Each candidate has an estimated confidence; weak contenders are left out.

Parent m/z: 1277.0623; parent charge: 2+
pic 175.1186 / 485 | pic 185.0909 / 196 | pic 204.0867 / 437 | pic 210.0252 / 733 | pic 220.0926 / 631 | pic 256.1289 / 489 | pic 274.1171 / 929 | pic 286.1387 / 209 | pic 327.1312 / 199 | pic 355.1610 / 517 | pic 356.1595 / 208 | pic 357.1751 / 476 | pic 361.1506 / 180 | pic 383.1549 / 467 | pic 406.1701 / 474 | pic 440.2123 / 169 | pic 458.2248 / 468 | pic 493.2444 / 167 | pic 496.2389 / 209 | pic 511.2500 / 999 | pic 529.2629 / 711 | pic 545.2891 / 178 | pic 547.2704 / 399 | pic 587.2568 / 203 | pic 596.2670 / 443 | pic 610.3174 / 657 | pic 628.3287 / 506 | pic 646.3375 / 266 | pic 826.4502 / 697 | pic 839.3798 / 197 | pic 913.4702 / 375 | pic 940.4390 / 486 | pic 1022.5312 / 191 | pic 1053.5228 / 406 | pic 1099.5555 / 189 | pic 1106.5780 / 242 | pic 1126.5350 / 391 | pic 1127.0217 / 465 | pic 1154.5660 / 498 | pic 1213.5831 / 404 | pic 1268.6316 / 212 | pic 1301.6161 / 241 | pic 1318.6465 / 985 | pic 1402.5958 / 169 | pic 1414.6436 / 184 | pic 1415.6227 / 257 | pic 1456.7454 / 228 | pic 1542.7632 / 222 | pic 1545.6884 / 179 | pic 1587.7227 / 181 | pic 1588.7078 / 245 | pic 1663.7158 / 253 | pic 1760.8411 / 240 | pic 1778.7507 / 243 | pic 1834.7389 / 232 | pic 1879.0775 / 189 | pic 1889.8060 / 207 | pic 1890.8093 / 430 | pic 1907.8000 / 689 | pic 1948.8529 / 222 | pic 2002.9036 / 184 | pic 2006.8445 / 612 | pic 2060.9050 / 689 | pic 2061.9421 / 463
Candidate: ATTTTAVEDDDDPDMKQLLSWSN
Certainty: high, 90%
Mods: none | Chemical formula: C106H165N27O44S | Theoretical neutral mass: 2552.1224 Da | Mass error: -4.9 ppm | Share of listed intensity explained: 39% | Bond coverage: 10 of 22 | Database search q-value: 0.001 | From protein: Charged multivesicular body protein 4 (shrb, Q8T0Q4) | Location: 204-226 | Order not shown by the fragments: A1-A6, P13-D14, M15-Q17, S22-N23
Ions assigned:
m/z 220.0926: y2
m/z 256.1289: b3-H2O
m/z 357.1751: b4-H2O
m/z 361.1506: internal-SWS
m/z 406.1701: y3
m/z 458.2248: b5-H2O
m/z 529.2629: b6-H2O
m/z 547.2704: b6
m/z 628.3287: b7-H2O
m/z 646.3375: b7
m/z 1106.5780: y9
m/z 1301.6161: y11-NH3
m/z 1318.6465: y11
m/z 1663.7158: y14
m/z 1778.7507: y15
m/z 1834.7389: b17
m/z 1889.8060: y16-H2O
m/z 1890.8093: y16-H2O M+1
m/z 1907.8000: y16
m/z 2006.8445: y17
m/z 2060.9050: b19

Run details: Sample source (organism): Drosophila melanogaster. Sample details: material: whole larvae lysate; extract: anti-Myc immunoprecipitation. Digest: trypsin. Instrument: Q Exactive.